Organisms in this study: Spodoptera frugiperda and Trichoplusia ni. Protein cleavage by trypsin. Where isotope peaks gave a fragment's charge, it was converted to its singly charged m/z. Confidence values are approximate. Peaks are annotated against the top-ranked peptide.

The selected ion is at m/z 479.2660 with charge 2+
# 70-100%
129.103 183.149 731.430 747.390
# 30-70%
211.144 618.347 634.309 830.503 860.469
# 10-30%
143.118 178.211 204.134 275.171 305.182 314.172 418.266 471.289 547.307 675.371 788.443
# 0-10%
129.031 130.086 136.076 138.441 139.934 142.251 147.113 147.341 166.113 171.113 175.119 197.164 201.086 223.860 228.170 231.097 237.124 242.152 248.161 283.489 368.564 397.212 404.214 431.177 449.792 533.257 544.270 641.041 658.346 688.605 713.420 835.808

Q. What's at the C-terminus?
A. Lysine, i.e. K.

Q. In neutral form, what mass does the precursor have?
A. Multiplying (m/z − 1.00728) by 2 gives a neutral mass of 956.517 Da.

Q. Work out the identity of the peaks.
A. 147.113 y1 +K, 204.134 y2 +G, 275.171 y3 +A, 404.214 y4 +E, 533.257 y5 +E, 634.309 y6 +T, 747.390 y7 +I, 860.469 y8 +I, 211.144 b2 +PI, 129.103 y1-H2O, 130.086 y1-NH3, 183.149 a2, 201.086 int EA, 231.097 int TE, 431.177 int TEEA

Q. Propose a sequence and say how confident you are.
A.
1. PIITEEAGK: very high, 99%

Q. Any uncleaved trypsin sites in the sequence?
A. Missed cleavages: none.

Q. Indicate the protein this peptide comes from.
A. DNA replication licensing factor MCM6 (LOC118270792, A0A2H1VSP1, Spodoptera frugiperda), residues 583 to 591 (not unique: other genes encoding it, 1).

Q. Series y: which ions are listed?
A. y1, y2, y3, y4, y5, y6, y7 and y8.

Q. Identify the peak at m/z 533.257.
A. At m/z 533.257 the ion is y5, which denotes the last 5 residues (EEAGK), charge 1+.